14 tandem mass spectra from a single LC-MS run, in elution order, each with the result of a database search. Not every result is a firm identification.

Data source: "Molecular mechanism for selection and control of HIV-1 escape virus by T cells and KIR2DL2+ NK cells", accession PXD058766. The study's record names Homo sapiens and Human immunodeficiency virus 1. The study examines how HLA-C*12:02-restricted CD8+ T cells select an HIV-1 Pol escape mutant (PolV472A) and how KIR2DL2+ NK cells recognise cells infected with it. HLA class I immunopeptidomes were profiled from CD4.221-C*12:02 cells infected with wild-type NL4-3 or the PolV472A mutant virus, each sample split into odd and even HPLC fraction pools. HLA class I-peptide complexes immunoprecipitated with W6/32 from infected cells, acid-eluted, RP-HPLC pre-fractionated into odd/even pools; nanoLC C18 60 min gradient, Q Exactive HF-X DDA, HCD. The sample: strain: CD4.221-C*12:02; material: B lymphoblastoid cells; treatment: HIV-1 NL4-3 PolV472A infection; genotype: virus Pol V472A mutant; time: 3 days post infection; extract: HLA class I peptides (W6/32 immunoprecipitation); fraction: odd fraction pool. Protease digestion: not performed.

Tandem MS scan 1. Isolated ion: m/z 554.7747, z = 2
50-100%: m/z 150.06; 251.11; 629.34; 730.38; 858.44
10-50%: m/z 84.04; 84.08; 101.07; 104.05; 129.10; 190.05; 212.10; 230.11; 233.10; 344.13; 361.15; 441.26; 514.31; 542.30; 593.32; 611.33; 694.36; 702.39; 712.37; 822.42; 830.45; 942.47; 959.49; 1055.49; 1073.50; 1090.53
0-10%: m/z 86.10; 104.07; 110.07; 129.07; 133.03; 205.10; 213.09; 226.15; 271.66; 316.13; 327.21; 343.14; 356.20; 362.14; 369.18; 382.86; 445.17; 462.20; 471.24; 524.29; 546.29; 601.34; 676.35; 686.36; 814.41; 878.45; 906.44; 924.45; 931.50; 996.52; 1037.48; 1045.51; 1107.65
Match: RVANTSTQTM
Assignment confidence: almost certain
Precursor mass error: +0.5 ppm; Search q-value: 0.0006; Protein: Polyadenylate-binding protein 1 (PABPC1, P11940); Order not shown by the fragments: R1-A3
Explained peaks: imm(Q-17) (84.04), imm(Q) (101.07), imm(M) (104.05), y1 (150.06), internal TQ-18 (212.10), internal TQ (230.11), y2-18 (233.10), y2 (251.11), b5^2+ (271.66), b3 (327.21), y3-18 (361.15), y3-17 (362.14), b4 (441.26), y4-18 (462.20), b9-18^2+ (471.24), a5 (514.31), b5-18 (524.29), b5 (542.30), a6 (601.34), b6-18 (611.33), b6 (629.34), a7 (702.39), b7-18 (712.37), b7 (730.38), a8 (830.45), b8 (858.44), a9 (931.50), b9-17 (942.47), b9 (959.49)

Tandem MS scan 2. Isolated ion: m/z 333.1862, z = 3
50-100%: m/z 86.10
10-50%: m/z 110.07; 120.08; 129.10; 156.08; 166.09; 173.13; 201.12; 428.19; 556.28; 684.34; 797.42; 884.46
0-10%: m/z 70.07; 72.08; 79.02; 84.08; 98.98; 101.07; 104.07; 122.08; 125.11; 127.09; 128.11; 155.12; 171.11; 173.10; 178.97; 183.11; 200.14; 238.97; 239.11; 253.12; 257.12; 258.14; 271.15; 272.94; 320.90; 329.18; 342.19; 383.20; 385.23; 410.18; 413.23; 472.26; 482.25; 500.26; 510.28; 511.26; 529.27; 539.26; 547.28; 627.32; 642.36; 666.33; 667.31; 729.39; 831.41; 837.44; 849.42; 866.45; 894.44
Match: LSLGAKGNTH
Assignment confidence: almost certain
Precursor mass error: +1.5 ppm; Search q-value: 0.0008; Protein: Alpha-1-antiproteinase (SERPINA1, P34955); Order not shown by the fragments: G7-N8
Explained peaks: imm(K-17) (84.08), imm(L/I) (86.10), imm(H) (110.07), y1 (156.08), internal LG (171.11), a2 (173.13), b2-18 (183.11), internal AK (200.14), b2 (201.12), y2-18 (239.11), y2 (257.12), internal SLG (258.14), internal SLGA (329.18), y4-18 (410.18), b9-17^2+ (413.23), y4 (428.19), y5-17 (539.26), y5 (556.28), y6 (627.32), y7-18 (666.33), y7-17 (667.31), y7 (684.34), y8 (797.42), y9-18 (866.45), y9 (884.46)

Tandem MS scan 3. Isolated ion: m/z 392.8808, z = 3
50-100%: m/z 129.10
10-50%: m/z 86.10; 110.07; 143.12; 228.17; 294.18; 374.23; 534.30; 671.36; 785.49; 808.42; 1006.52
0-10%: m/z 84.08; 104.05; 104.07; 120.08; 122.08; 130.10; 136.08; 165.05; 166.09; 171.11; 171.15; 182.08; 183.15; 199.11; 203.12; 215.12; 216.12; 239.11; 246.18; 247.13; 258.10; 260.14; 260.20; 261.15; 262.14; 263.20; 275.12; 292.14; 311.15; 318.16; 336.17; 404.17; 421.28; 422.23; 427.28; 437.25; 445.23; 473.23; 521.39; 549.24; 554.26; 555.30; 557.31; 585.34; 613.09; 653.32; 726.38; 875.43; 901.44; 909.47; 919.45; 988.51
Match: GIPTHHPRVY
Assignment confidence: almost certain
Precursor mass error: +0.5 ppm; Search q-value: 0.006; Protein: Membrane protein BRI3 (BRI3, O95415); Order not shown by the fragments: G1-I2, R8-V9
Explained peaks: imm(L/I) (86.10), imm(H) (110.07), imm(Y) (136.08), a2 (143.12), b2 (171.11), y1 (182.08), internal PT (199.11), internal TH (239.11), internal HH-28 (247.13), internal HH (275.12), internal PTH-18 (318.16), internal PTH (336.17), y3 (437.25), internal PTHH (473.23), y4 (534.30), y5 (671.36), internal PTHHPR (726.38), y6 (808.42), y7 (909.47), y8-18 (988.51), y8 (1006.52)

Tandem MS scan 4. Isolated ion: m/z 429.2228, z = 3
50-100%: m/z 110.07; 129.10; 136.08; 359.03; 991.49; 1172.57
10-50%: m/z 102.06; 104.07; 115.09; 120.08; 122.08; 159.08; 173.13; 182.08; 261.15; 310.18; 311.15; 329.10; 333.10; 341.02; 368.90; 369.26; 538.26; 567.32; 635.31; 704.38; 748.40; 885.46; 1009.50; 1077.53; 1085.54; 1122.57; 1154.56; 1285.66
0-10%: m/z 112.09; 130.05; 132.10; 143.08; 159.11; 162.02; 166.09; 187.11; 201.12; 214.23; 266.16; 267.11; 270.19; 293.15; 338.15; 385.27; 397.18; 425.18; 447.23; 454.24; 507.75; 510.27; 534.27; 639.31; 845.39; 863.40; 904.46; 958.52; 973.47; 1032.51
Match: ISAEHLTSHKY
Assignment confidence: almost certain
Precursor mass error: +0.2 ppm; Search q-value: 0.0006; Protein: Muscleblind-like protein 1 (MBNL1, Q9NR56); Order not shown by the fragments: none
Explained peaks: imm(E) (102.06), imm(H) (110.07), imm(Y) (136.08), a2 (173.13), y1 (182.08), b2 (201.12), y2-17 (293.15), y2 (310.18), internal AEH (338.15), internal SAEH (425.18), y3 (447.23), internal TSHK (454.24), y8^2+ (507.75), a5 (510.27), y4 (534.27), b5 (538.26), y5 (635.31), y6 (748.40), y7 (885.46), y9 (1085.54), y10-18 (1154.56), y10 (1172.57), p (1285.66)

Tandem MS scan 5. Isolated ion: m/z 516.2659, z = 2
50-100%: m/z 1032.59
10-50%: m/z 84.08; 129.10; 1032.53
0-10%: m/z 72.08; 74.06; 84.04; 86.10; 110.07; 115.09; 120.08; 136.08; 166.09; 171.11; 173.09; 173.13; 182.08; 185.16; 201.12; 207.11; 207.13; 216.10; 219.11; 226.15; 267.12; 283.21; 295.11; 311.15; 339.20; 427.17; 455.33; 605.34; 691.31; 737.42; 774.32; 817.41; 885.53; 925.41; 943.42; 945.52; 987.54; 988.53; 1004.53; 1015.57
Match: YMAEVKKY
Assignment confidence: more likely than not
Explained peaks: imm(V) (72.08), imm(E-18) (84.04), imm(K-17) (84.08), imm(Y) (136.08), y1 (182.08), a2 (267.12), b2 (295.11), y6 (737.42)

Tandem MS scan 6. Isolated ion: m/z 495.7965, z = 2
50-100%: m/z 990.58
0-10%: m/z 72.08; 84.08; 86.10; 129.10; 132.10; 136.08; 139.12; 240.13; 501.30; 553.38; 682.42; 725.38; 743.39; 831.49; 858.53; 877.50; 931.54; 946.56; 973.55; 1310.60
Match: RAFRGATVL
Assignment confidence: about even
Explained peaks: imm(V) (72.08), imm(L/I) (86.10), y1 (132.10), b7-17 (743.39), p (990.58)

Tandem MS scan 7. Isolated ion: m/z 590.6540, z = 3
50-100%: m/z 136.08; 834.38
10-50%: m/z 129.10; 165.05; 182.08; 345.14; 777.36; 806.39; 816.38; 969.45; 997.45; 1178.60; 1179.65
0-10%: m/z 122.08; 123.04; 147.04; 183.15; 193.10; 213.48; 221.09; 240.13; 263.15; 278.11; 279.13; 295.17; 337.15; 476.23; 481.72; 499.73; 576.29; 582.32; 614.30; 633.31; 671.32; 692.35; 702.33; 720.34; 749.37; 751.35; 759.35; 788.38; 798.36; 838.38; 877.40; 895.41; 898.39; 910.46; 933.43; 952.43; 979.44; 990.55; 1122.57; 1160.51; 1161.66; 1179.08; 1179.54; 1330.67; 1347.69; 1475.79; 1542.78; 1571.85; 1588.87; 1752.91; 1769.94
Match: KVSKYIQEQNEKIY
Assignment confidence: highly likely
Precursor mass error: +2.4 ppm; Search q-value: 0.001; Protein: Golgin subfamily A member 7 (GOLGA7, Q7Z5G4); Order not shown by the fragments: K1-V2, S3-E11
Explained peaks: imm(Y) (136.08), y1 (182.08), y2 (295.17), b11-17 (1330.67), b11 (1347.69), b12 (1475.79), y12 (1542.78), b13-17 (1571.85), b13 (1588.87), p (1769.94)

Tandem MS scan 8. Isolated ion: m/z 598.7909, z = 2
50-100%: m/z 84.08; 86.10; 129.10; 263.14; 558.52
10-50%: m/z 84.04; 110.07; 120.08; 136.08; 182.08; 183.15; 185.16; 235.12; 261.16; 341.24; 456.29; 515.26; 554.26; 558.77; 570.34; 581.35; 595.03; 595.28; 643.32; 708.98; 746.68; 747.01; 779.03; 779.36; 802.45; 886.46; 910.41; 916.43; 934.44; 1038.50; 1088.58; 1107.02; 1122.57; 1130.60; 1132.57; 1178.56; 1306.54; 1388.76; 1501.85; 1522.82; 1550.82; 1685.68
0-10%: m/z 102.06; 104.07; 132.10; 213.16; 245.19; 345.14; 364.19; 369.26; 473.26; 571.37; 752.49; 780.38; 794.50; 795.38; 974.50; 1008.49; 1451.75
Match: SAKDARGM(+15.99)TPF
Assignment confidence: highly likely
Precursor mass error: +1.4 ppm; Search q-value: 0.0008; Protein: E3 ubiquitin-protein ligase UBR5 (UBR5, O95071); Order not shown by the fragments: S1-A2, A5-M8, P10-F11
Explained peaks: imm(K-17) (84.08), imm(F) (120.08), y2 (263.14), y3 (364.19), y7 (795.38), y8 (910.41), b9-18 (916.43), b9 (934.44), y9-64 (974.50), y9 (1038.50)

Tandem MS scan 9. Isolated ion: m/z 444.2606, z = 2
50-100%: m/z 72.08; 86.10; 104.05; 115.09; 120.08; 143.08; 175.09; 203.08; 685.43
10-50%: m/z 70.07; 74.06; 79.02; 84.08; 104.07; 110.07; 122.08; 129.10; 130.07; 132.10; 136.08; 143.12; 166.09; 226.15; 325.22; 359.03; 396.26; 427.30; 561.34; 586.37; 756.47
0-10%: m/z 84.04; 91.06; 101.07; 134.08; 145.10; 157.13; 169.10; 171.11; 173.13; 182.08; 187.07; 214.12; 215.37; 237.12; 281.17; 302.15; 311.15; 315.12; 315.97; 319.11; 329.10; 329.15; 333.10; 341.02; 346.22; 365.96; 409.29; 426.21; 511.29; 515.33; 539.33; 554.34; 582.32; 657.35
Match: MAVARAGVL
Assignment confidence: highly likely
Also possible: MAVALRGLG [less likely]
The evidence is split between these peptides.
Precursor mass error: +0.9 ppm; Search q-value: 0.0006; Protein: NADH dehydrogenase [ubiquinone] 1 beta subcomplex subunit 8, mitochondrial (NDUFB8, O95169); Order not shown by the fragments: R5-G7
Explained peaks (top candidate): imm(V) (72.08), imm(L/I) (86.10), imm(M) (104.05), y1 (132.10), internal AV-28 (143.12), internal AV (171.11), a2 (175.09), b2 (203.08), b3 (302.15), y5 (515.33), y6 (586.37), b7 (657.35), y7 (685.43), y8 (756.47)

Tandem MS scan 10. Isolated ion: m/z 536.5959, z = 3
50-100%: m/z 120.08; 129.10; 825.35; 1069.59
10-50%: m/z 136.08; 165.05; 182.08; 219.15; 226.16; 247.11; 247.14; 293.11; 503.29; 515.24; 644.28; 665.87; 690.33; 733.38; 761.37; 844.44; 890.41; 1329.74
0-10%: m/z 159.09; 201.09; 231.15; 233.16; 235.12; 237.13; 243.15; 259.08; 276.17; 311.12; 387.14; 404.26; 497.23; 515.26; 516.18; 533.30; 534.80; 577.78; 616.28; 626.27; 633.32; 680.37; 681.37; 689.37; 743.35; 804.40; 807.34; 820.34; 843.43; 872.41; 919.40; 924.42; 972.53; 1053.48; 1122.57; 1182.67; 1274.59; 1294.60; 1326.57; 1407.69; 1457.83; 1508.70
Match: VPHHGFEDWSQIR
Assignment confidence: highly likely
Precursor mass error: +1.1 ppm; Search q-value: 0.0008; Protein: TNFAIP3-interacting protein 1 (TNIP1, Q15025); Order not shown by the fragments: P2-H3, H4-E7, S10-R13
Explained peaks: imm(F) (120.08), imm(W) (159.09), y4 (503.29), y5 (689.37), y6 (804.40), b8 (919.40), y10 (1274.59), y12 (1508.70)

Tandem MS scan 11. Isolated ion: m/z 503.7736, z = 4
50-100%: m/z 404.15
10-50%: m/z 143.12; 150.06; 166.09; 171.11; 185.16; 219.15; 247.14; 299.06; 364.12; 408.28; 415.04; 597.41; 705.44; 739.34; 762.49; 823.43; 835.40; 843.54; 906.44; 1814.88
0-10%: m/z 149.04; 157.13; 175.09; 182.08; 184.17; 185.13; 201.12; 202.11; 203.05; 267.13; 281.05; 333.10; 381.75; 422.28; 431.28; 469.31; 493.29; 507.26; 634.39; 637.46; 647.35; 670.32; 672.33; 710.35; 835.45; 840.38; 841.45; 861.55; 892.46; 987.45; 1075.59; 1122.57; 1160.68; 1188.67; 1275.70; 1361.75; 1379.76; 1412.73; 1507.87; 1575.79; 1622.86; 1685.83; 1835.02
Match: VLKQVHPDTGISSKAMGIM
Assignment confidence: highly likely
Precursor mass error: +2.9 ppm; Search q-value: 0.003; Order not shown by the fragments: V1-Q4, V5-H6, P7-G10, S13-I18
Explained peaks: y1 (150.06), a2 (185.16), b4 (469.31), b6 (705.44), b10 (1075.59), a11 (1160.68), b11 (1188.67), b12 (1275.70)

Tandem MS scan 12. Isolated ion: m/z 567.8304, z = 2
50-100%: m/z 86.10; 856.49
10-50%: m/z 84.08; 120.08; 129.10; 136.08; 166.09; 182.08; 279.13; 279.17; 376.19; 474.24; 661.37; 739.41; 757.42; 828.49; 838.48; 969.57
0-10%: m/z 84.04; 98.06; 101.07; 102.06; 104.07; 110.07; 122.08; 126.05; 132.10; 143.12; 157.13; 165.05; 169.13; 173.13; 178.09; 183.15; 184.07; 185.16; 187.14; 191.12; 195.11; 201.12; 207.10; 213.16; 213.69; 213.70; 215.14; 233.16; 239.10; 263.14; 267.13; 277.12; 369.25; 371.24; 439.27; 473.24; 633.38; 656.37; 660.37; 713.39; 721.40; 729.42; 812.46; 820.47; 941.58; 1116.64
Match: TIRSPTTVLF
Assignment confidence: almost certain
Precursor mass error: +1.6 ppm; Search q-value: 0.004; Protein: DNA-binding protein RFX7 (RFX7, Q2KHR2); Order not shown by the fragments: T1-I2, S4-T6
Explained peaks: imm(L/I) (86.10), imm(F) (120.08), y1 (166.09), internal TV-28 (173.13), internal VL-28 (185.16), a2 (187.14), internal TV (201.12), internal VL (213.16), b2 (215.14), y2 (279.17), b3 (371.24), b6 (656.37), a7 (729.42), b7-18 (739.41), b7 (757.42), a8 (828.49), b8-18 (838.48), b8 (856.49), a9 (941.58), b9 (969.57)

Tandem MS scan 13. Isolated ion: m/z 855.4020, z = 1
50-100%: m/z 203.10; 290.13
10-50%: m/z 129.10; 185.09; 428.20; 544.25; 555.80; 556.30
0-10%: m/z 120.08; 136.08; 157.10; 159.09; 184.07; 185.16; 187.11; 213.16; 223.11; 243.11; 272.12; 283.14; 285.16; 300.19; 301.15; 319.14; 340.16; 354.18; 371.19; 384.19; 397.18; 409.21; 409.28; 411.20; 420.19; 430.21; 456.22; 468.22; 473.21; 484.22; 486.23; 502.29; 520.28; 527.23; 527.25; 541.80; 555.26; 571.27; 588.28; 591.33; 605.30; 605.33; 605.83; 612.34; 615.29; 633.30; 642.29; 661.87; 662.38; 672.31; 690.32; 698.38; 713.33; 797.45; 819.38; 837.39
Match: AAASAGGFGF
Assignment confidence: almost certain
Precursor mass error: +2.9 ppm; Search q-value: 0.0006; Protein: Nuclear pore complex protein Nup214 (NUP214, P35658); Order not shown by the fragments: none
Explained peaks: imm(F) (120.08), y2 (223.11), b4 (301.15), b5-18 (354.18), b6-18 (411.20), b7-18 (468.22), y5 (484.22), b7 (486.23), y6 (555.26), a8 (605.30), b8-18 (615.29), b8 (633.30), y7 (642.29), b9-18 (672.31), b9 (690.32), y8 (713.33), p-18 (837.39)

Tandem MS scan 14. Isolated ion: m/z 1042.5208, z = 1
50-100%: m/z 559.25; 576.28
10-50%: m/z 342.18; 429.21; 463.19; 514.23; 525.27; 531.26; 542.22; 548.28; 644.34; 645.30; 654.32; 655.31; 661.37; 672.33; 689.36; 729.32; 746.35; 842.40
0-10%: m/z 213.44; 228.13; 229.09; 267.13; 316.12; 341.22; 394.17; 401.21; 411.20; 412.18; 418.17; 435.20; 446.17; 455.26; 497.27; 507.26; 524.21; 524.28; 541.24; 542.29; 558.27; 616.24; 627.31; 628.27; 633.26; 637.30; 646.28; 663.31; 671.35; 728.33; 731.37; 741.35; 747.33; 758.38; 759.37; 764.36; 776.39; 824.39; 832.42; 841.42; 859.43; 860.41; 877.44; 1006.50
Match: FSNNIISTF
Assignment confidence: almost certain
Precursor mass error: +0.4 ppm; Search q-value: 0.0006; Protein: SR-related and CTD-associated factor 8 (SCAF8, Q9UPN6); Order not shown by the fragments: F1-N4
Explained peaks: internal NI (228.13), internal NN (229.09), y2 (267.13), internal SNN (316.12), internal NII (341.22), internal NNI (342.18), internal SNNI (429.21), a4 (435.20), b4-17 (446.17), internal NNII (455.26), b4 (463.19), a5 (548.28), b5-18 (558.27), b5-17 (559.25), b5 (576.28), a6 (661.37), b6-18 (671.35), b6-17 (672.33), b6 (689.36), b7-18 (758.38), b7-17 (759.37), b7 (776.39), b8-18 (859.43), b8-17 (860.41), b8 (877.44)